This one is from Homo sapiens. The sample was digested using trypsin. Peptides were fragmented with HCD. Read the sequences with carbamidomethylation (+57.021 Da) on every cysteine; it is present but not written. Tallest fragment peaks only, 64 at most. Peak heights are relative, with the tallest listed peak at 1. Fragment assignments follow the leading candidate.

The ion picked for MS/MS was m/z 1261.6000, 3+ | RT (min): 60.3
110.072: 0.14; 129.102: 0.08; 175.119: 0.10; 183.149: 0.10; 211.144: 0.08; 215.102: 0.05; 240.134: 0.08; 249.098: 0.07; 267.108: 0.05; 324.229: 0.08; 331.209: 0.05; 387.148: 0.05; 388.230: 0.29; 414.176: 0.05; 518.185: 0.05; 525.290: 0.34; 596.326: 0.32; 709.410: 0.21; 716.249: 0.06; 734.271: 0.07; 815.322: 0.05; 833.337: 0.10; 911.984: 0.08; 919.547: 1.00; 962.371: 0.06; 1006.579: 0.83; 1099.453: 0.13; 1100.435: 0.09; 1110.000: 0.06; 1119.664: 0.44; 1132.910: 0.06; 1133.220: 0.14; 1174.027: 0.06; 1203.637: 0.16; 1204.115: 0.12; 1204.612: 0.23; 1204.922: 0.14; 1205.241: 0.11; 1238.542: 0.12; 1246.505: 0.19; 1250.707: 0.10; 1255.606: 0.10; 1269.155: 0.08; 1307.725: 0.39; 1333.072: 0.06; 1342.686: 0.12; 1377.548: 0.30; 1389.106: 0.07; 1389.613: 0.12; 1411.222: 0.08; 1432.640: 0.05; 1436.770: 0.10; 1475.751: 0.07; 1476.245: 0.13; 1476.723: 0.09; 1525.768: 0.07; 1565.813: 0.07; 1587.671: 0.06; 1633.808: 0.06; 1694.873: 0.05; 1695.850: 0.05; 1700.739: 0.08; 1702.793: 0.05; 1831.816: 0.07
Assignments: {"y9": 919.55, "y10": 1006.58, "y11": 1119.66, "y13": 1307.73, "y5": 525.29, "y6": 596.33, "b12": 1377.55, "y4": 388.23, "y7": 709.41, "b11": 1246.51, "y22++": 1203.64, "imm(H)": 110.07, "y26++ M+1": 1476.25, "b24++ M+1": 1389.61, "y24++": 1342.69, "b21++": 1238.54, "y1": 175.12, "b8": 833.34, "parent-H2O+++": 1255.61, "y14": 1436.77, "internal PI-CO": 183.15, "y12": 1250.71, "y25++": 1411.22, "internal PIL": 324.23, "y23++": 1269.16, "y17++": 911.98, "internal PI": 211.14, "y15": 1565.81, "b7": 734.27, "b16": 1831.82, "internal EH-H2O": 249.10, "b24++": 1389.11, "y26++": 1475.75, "b14": 1587.67, "b9": 962.37, "b7-H2O": 716.25, "b20++": 1174.03, "b4": 387.15, "y16": 1694.87, "internal EHF": 414.18, "b8-H2O": 815.32, "y3": 331.21, "b5": 518.19, "internal EH": 267.11, "internal DV": 215.10, "b25++": 1432.64}
Possible identities: {"GDVDMSEVEHFMPILMEKEEEGMLSPILAHGGVR": 0.99}
Chemical formula: C163H260N42O53S4 | Theoretical neutral mass: 3781.7824 Da | Precursor mass error: -1.1 ppm | Bond coverage: 25 of 33